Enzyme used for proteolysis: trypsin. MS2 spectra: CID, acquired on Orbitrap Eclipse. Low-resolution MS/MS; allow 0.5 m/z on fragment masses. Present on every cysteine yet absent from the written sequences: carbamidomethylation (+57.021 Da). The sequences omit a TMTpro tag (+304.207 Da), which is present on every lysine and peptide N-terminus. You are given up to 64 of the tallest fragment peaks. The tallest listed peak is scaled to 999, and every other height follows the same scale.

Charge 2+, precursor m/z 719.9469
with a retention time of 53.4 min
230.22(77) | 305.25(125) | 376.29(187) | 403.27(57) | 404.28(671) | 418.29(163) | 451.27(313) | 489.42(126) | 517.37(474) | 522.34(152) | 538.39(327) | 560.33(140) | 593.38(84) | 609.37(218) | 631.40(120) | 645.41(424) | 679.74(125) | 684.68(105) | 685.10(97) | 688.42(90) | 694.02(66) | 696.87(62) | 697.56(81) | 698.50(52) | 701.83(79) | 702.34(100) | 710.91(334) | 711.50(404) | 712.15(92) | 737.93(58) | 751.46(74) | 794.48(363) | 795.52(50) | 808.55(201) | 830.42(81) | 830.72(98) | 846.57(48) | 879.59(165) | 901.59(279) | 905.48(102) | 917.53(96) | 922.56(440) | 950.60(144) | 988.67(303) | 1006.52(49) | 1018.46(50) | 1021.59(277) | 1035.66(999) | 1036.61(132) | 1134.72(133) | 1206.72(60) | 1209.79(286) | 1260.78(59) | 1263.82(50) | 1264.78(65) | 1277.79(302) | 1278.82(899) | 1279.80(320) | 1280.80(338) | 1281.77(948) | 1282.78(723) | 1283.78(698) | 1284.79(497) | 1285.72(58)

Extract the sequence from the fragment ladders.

Precursor record: m/z 719.9469 | charge 2+ | neutral mass 1437.879 Da.

y series | from C-terminus | start H2O + H+ (19.018):
y1 451.27: +432.25 = K(+304.21)
y2 522.34: +71.07 = A
y3 593.38: +71.04 = A
y5 751.46: +158.08 = a gap, perhaps A + S, or G + T
y6 808.55: +57.09 = G
y7 879.59: +71.04 = A
y8 950.60: +71.01 = A
y9 1021.59: +70.99 = A
From the final y ion to the whole peptide (MH+): 417.30 = L/I with the terminal +304.21

Reading from the N-terminal end, the b series starts at a proton (1.007):
b1 418.29: +417.28 = L/I with the terminal +304.21
b2 489.42: +71.13 = A
b3 560.33: +70.91 = A
b4 631.40: +71.07 = A
b5 688.42: +57.02 = G
b7 846.57: +158.15 = a gap, perhaps A + S, or G + T
b8 917.53: +70.96 = A
b9 988.67: +71.14 = A
From: last b ion; to: whole peptide (MH+ - H2O); difference: 432.21 = K(+304.21)

The steps fix LAAAG[gap 158.15]AAK, where a mass stands for residues that they leave open. L is written for L/I.

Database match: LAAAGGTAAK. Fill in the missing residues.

158.15 = GT (calculated 158.069)
Its calculated mass is 1437.880 Da, and the precursor gives 1437.879.

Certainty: 99%
Peak annotations: {"y1": 451.27, "y2": 522.34, "y3": 593.38, "y5": 751.46, "y5++": 376.29, "y6": 808.55, "y7": 879.59, "y8": 950.60, "y9": 1021.59, "b1": 418.29, "b2": 489.42, "b3": 560.33, "b4": 631.40, "b5": 688.42, "b7": 846.57, "b8": 917.53, "b9": 988.67, "p-H2O++": 710.91}